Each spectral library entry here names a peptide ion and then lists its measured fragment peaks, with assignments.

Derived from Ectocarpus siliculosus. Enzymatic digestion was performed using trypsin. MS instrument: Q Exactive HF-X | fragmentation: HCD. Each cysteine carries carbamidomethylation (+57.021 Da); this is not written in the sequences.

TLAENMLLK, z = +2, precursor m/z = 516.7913
72.081 <10>
74.061 <5> a1
81.071 <17>
84.045 <7> immonium E-H2O
84.081 <17> immonium K-NH3
86.097 <43> immonium L/I
95.086 <3>
101.071 <8>
102.055 <8> immonium E
102.092 <13>
110.072 <4>
120.081 <15>
123.117 <79>
129.102 <10> y1-H2O
130.087 <5> y1-NH3
133.043 <3>
136.076 <15>
143.094 <23>
143.118 <10>
145.050 <8>
147.113 <9> y1
156.102 <3>
157.133 <3>
159.092 <7>
162.076 <5>
166.159 <8>
173.129 <3>
175.119 <11>
184.133 <17>
184.169 <4>
185.128 <3>
187.144 <94> a2
193.138 <8>
201.123 <3>
202.107 <100>
215.139 <19> b2
216.123 <22>
219.150 <4>
227.103 <3>
227.139 <4>
228.122 <4>
233.128 <4>
243.149 <3>
245.150 <11>
246.131 <4>
249.160 <5>
250.155 <3>
253.178 <5>
260.197 <5> y2
264.667 <4>
277.155 <3>
284.186 <28>
284.518 <5>
284.683 <44>
286.183 <3>
288.203 <4>
291.194 <3>
297.691 <3>
302.195 <4>
306.160 <22>
315.131 <4>
324.217 <5>
325.722 <10>
327.229 <4>
334.727 <6>
346.149 <4>
367.259 <6>
369.188 <35>
378.910 <9>
379.245 <4>
384.735 <14>
385.229 <5>
391.743 <9>
402.213 <4>
425.774 <6>
426.274 <7>
445.612 <5>
445.946 <3>
446.172 <4>
450.284 <4>
450.616 <3>
485.286 <23>
488.260 <3>
490.262 <3>
526.327 <6>
528.328 <5>
559.252 <3>
567.366 <6>
573.791 <4>
585.273 <3>
585.370 <3>
618.366 <3> y5
643.370 <3>
685.393 <6>
699.406 <4>
726.378 <10>
747.408 <4> y6
756.452 <3>
768.464 <3>
818.444 <17> y7
Estimated confidence: confident

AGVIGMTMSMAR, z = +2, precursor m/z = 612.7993
86.097 <100> immonium L/I
101.072 <16> a2
102.056 <19>
102.092 <8>
104.053 <14> immonium M
110.072 <11>
116.017 <5>
117.103 <5>
120.081 <26>
123.117 <57>
129.066 <10> b2
129.103 <30>
130.087 <9>
133.043 <7>
136.076 <25>
143.094 <17>
143.118 <7>
145.050 <7>
147.113 <13>
152.057 <4>
155.082 <5>
157.134 <6>
159.091 <4>
166.159 <12>
169.134 <6>
171.113 <8>
173.093 <6>
175.119 <23> y1
183.113 <17>
184.134 <14>
185.128 <6>
185.165 <16>
197.128 <7>
199.181 <5>
200.140 <11> a3
201.088 <5>
201.123 <6>
202.108 <80>
211.107 <4>
212.104 <5>
213.160 <7>
216.122 <16>
226.119 <14>
227.141 <4>
228.135 <85> b3
233.129 <5>
243.132 <4>
245.152 <7>
246.132 <5>
254.162 <5>
257.161 <4>
284.187 <24>
284.684 <29>
285.155 <5>
296.198 <4>
313.223 <10> a4
324.217 <6>
325.187 <13>
325.722 <12>
341.215 <4> b4
346.148 <5>
357.070 <8>
367.260 <7>
369.187 <9>
370.246 <4>
377.197 <4> y3
384.737 <7>
391.746 <5>
402.213 <4>
404.200 <5>
411.696 <5>
424.256 <4>
425.778 <5>
426.274 <10>
459.710 <4>
460.221 <20>
464.229 <10> y4
485.286 <20>
516.254 <8>
526.324 <6>
528.336 <4>
562.266 <6>
567.371 <8>
568.367 <5>
585.273 <5>
595.265 <12> y5
676.285 <11>
696.317 <24> y6
761.374 <5> b8
768.471 <6>
789.368 <6>
822.377 <8>
827.356 <17> y7
828.349 <5>
884.379 <89> y8
890.412 <4>
918.415 <14>
919.429 <15>
996.589 <9>
997.450 <21>
Estimated confidence: confident